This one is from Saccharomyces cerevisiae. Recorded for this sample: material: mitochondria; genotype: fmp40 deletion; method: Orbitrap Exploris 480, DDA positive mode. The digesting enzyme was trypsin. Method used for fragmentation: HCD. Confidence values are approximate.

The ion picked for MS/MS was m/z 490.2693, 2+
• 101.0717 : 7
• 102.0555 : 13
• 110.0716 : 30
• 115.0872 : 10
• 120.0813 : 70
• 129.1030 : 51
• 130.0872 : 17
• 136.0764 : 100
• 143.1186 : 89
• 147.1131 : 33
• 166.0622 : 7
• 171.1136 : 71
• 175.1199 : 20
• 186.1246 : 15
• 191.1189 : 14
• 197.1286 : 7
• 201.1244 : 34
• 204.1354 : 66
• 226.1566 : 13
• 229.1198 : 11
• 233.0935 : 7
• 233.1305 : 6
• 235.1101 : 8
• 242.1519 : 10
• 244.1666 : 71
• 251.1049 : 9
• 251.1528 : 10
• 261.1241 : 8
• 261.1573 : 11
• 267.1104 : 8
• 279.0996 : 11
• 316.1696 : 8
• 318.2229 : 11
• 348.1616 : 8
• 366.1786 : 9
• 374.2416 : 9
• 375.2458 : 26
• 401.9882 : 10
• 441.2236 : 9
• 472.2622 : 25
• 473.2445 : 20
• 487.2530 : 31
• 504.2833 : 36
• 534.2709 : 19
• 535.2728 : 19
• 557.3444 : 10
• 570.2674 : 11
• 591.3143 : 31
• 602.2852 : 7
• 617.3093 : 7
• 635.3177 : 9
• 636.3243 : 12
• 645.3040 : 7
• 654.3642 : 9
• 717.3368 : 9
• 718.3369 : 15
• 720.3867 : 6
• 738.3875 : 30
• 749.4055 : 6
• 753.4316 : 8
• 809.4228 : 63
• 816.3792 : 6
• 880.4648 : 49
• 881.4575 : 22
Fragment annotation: {"147.1131": "y1 +K", "244.1666": "y2 +P", "504.2833": "y4 +PY", "591.3143": "y5 +S", "738.3875": "y6 +F", "809.4228": "y7 +A", "880.4648": "y8 +A", "171.1136": "b2 +VA", "242.1519": "b3 +A", "129.1030": "y1-18", "130.0872": "y1-17", "226.1566": "y2-18", "487.2530": "y4-17", "143.1186": "a2", "233.1305": "int. PY-28", "235.1101": "int. FS", "261.1241": "int. PY", "120.0813": "F immonium", "136.0764": "Y immonium"}
Match: VAAFSPYPK
Reliability: 0.99
Mods: none
Molecular formula: C48H70N10O12
Explained intensity: 56%
Cleavages seen: 7 of 8
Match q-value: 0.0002
From protein: Thiosulfate sulfurtransferase TUM1 (TUM1, Q08686)
Protein positions: 140-148
Species: Saccharomyces cerevisiae
Neutral mass: 978.524 Da
Residues the ladder does not order: P6-Y7
Likely co-fragmented peptide: RYVDTLFEHER, charge 3, m/z 488.91; its peaks: y1 175.1199, y3 441.2236, b4 534.2709, y4 570.2674, b5 635.3177, y5 717.3368